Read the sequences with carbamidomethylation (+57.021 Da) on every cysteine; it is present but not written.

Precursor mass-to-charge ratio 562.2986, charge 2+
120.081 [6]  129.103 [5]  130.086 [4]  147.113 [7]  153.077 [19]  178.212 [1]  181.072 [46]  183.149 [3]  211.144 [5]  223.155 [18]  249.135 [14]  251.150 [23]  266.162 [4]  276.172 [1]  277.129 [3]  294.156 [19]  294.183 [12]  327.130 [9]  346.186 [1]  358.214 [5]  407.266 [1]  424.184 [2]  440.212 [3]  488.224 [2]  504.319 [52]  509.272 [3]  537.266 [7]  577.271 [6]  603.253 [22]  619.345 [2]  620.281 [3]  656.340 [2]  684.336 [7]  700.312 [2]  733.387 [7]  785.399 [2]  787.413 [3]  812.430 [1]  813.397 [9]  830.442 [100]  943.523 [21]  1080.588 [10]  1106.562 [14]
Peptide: (+43.01)-HLPNDPLFK (highly likely)
Mods: carbamylation on the N-terminus
Molecular formula: C52H78N14O14
Calculated mass: 1122.5822 Da
Error: +0.4 ppm
Neutral mass: 1122.583 Da
Labelled peaks: {"830.442": "y7+", "504.319": "y4+", "181.072": "b1+", "603.253": "b5-NH3+", "943.523": "y8+", "294.156": "b2+", "153.077": "a1+", "294.183": "y2+", "813.397": "b7-NH3+", "327.130": "int PND", "537.266": "int PNDPL", "147.113": "y1+", "684.336": "int PNDPLF", "733.387": "y6+", "120.081": "immonium F", "211.144": "int LP", "358.214": "int PLF", "129.103": "y1-H2O+", "266.162": "a2+", "130.086": "y1-NH3+", "620.281": "b5+", "440.212": "int LPND", "183.149": "int LP-CO", "619.345": "y5+", "700.312": "b6-NH3+", "488.224": "b4-NH3+", "424.184": "int PNDP", "276.172": "y2-H2O+", "812.430": "y7-H2O+", "407.266": "y3+"}

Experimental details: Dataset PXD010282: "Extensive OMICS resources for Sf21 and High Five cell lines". Species in the dataset: Spodoptera frugiperda and Trichoplusia ni. Sample details: strain: High Five; material: cells; extract: tryptic peptides, high pH reversed-phase prefractionated; method: MaxQuant Andromeda peak list, HCD FTMS. Enzyme: trypsin. Fragments with a clear isotope pattern were recalculated as singly charged ions.